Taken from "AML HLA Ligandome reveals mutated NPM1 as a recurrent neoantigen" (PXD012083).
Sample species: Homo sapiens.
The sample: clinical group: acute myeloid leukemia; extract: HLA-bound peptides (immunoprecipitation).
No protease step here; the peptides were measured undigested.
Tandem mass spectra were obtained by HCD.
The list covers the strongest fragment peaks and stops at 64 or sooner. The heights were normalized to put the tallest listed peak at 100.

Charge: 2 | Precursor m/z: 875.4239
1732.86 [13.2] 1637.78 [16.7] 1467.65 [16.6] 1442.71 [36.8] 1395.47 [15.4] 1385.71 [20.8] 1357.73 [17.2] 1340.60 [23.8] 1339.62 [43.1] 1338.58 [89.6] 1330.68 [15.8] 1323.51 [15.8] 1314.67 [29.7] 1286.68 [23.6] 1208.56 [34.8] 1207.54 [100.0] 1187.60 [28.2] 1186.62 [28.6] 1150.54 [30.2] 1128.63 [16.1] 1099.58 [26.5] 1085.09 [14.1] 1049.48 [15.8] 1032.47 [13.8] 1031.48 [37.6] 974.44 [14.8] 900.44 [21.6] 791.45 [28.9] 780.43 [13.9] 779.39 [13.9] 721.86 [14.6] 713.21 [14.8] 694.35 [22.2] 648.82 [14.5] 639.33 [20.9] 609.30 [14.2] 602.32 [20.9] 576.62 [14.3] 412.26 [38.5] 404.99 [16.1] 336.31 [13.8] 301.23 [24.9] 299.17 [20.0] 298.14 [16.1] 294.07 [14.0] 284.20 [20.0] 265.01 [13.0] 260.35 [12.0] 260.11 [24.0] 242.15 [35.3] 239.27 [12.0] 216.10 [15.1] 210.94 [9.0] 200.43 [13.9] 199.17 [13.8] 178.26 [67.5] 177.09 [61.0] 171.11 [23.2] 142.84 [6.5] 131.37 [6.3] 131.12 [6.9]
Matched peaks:
| m/z | ion |
|---|---|
| 177.09 | y2 |
| 1049.48 | y11 |
| 1150.54 | y12 |
| 1207.54 | y13 |
| 1338.58 | y14 |
| 171.11 | b2 |
| 284.20 | b3 |
| 412.26 | b4 |
| 1099.58 | b11 |
| 1186.62 | b12 |
| 1314.67 | b13 |
| 1385.71 | b14 |
| 1442.71 | b15 |
| 721.86 | b15++ |
| 1031.48 | y11-H2O |
| 1032.47 | y11-NH3 |
| 648.82 | b13-H2O++ |
| 1286.68 | a13 |
| 216.10 | internal TN |
| 242.15 | internal LQ |
| 260.11 | internal QM |
| 299.17 | internal GLQ |
Match: IGLQMGTNRGASQAGMTG
Estimated confidence: high
Also possible: n/a
Chemical formula: C69H120N24O25S2 | Mass error: +2.0 ppm | Bonds covered: 12 of 17 | From protein: Transgelin-2 (TAGLN2, P37802) | Protein positions: 174-191 | Measured neutral mass: 1748.833 Da